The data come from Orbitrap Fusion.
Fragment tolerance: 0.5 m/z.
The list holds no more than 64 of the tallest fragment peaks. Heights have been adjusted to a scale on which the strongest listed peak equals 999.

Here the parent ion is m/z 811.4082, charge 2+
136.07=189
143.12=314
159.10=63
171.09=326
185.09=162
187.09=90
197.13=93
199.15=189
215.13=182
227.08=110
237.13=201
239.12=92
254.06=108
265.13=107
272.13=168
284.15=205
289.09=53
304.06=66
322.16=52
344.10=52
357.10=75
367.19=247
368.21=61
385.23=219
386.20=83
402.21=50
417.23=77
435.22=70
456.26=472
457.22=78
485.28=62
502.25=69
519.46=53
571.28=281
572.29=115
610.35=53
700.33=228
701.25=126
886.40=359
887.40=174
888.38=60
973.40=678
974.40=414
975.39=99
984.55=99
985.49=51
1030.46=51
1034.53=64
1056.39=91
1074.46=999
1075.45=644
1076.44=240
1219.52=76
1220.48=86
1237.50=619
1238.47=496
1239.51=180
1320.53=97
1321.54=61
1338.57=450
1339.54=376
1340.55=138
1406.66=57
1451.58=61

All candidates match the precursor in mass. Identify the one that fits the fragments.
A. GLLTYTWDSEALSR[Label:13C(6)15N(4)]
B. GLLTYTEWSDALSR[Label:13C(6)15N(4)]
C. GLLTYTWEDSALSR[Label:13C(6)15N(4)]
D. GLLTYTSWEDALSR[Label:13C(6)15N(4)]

Answer: D
Matched b and y fragment ions: 11 for A, 12 for B, 11 for C and 14 for D.

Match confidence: confident
Peak annotations: 136.07 -> immonium Y, 143.12 -> a2, 159.10 -> immonium W, 171.09 -> b2, 185.09 -> y1, 254.06 -> y2-H2O, 272.13 -> y2, 284.15 -> b3, 357.10 -> a4, 367.19 -> b4-H2O or y3-H2O, 385.23 -> y3 or b4, 456.26 -> y4, 457.22 -> y4 13C, 571.28 -> y5, 572.29 -> y5 13C, 610.35 -> y10-H2O(2+), 700.33 -> y6, 701.25 -> y6 13C, 886.40 -> y7, 887.40 -> y7 13C, 973.40 -> y8, 974.40 -> y8 13C, 1034.53 -> b9-NH3, 1056.39 -> y9-H2O, 1074.46 -> y9, 1075.45 -> y9 13C, 1220.48 -> y10-NH3, 1237.50 -> y10, 1238.47 -> y10 13C, 1320.53 -> y11-H2O, 1338.57 -> y11, 1339.54 -> y11 13C, 1451.58 -> y12